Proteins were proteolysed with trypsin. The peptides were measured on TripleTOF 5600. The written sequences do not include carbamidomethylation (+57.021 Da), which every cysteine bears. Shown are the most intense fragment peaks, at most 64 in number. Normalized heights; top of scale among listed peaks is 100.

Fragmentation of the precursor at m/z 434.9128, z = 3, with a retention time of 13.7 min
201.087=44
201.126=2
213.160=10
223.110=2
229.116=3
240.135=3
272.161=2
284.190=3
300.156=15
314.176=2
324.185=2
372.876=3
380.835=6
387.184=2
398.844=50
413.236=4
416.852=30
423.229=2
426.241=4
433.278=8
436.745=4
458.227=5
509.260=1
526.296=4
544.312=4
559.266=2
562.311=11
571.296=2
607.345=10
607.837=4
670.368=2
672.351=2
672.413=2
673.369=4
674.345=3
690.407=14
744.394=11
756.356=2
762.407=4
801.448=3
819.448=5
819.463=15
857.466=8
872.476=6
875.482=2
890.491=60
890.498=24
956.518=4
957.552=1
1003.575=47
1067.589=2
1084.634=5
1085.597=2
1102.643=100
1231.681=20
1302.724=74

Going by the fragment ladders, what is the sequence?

Since the precursor at m/z 434.9128 has charge 3+, its neutral mass is 1301.717 Da.

y ladder, read from the C-terminal end, beginning with water plus a proton (19.018):
y? 433.278: +414.260 = unidentified residues
y? 562.311: +129.033 = E
y? 690.407: +128.096 = K
y? 819.463: +129.056 = E
y? 890.491: +71.028 = A
y? 1003.575: +113.084 = L/I
y? 1102.643: +99.068 = V
y? 1231.681: +129.038 = E
Step from the last y ion to MH+: 71.04 = A

Take a proton (1.007) as the start and read the b series from the N-terminus:
b2 201.087: +200.080 = tentatively A + E, order unknown
b3 300.156: +99.069 = V
b4 413.236: +113.080 = L/I

So far the sequence reads AEVLAEKE[414.260], with masses in place of the unread parts. L is written for L/I.

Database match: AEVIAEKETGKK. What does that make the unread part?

414.260 = TGKK (calculated 414.259)
Whole peptide: calculated 1301.719 Da, measured 1301.717.

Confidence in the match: confident, 99%
Assignments:
m/z 201.087: b2
m/z 213.160: int. VI
m/z 229.116: int. EV
m/z 272.161: a3
m/z 300.156: b3
m/z 387.184: int. EKE
m/z 413.236: b4
m/z 433.278: y4
m/z 436.745: y8-H2O²⁺
m/z 544.312: y5-H2O
m/z 562.311: y5
m/z 607.345: y11-H2O²⁺
m/z 607.837: y11-NH3²⁺
m/z 672.413: y6-H2O
m/z 690.407: y6
m/z 801.448: y7-H2O
m/z 819.463: y7
m/z 872.476: y8-H2O
m/z 890.491: y8
m/z 1003.575: y9
m/z 1084.634: y10-H2O
m/z 1102.643: y10
m/z 1231.681: y11
m/z 1302.724: prec